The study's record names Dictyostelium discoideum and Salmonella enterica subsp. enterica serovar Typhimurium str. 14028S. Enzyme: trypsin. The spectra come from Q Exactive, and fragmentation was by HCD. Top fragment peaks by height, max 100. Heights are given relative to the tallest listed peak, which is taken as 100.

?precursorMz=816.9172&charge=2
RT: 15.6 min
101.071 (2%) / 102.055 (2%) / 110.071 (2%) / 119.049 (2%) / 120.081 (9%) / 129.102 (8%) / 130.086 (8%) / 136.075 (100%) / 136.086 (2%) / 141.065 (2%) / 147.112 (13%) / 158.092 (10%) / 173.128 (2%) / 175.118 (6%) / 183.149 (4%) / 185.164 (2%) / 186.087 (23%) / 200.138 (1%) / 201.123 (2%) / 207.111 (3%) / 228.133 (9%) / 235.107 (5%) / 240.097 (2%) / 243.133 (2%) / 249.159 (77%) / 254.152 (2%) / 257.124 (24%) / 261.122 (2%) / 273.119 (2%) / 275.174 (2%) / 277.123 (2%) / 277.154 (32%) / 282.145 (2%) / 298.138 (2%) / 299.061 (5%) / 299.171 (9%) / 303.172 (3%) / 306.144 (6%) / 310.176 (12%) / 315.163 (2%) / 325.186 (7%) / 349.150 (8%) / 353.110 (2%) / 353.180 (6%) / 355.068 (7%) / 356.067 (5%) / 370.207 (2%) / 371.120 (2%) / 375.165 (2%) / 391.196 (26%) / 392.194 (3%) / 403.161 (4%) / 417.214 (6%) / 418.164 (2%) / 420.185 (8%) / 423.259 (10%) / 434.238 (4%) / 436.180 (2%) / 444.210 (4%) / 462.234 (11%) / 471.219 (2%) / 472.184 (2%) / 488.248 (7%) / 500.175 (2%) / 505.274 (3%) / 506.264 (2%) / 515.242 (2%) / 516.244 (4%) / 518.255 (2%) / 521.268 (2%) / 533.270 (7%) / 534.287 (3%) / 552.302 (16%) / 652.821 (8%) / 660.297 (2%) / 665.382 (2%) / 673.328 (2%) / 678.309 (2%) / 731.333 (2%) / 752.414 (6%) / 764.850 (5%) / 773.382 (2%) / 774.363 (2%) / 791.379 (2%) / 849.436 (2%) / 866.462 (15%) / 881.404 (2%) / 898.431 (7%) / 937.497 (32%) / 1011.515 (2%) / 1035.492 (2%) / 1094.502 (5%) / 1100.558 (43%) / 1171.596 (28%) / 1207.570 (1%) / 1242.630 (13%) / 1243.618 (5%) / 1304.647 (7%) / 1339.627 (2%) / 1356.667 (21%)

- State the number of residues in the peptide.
  14 residues in total.

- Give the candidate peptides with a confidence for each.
  YLNAAYANSIELYK (confidence 0.99)

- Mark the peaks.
  147.112 y1
310.176 y2
423.259 y3
552.302 y4
665.382 y5
752.414 y6
866.462 y7
937.497 y8
1100.558 y9
1171.596 y10
1242.630 y11
1356.667 y12
277.154 b2
391.196 b3
462.234 b4
533.270 b5
881.404 b8
129.102 y1-H2O
130.086 y1-NH3
534.287 y4-H2O
849.436 y7-NH3
516.244 b5-NH3
249.159 a2
434.238 a4
505.274 a5
158.092 internal NA-CO
173.128 internal SI-CO
186.087 internal NA
200.138 internal LN-CO
201.123 internal SI
207.111 internal AY-CO
228.133 internal LN
235.107 internal AY
243.133 internal IE
257.124 internal NAA
273.119 internal ANS
299.171 internal LNA
306.144 internal AAY
315.163 internal NSI
349.150 internal YAN
370.207 internal LNAA
420.185 internal NAAY
436.180 internal YANS
444.210 internal NSIE
102.055 imm. E
136.075 imm. Y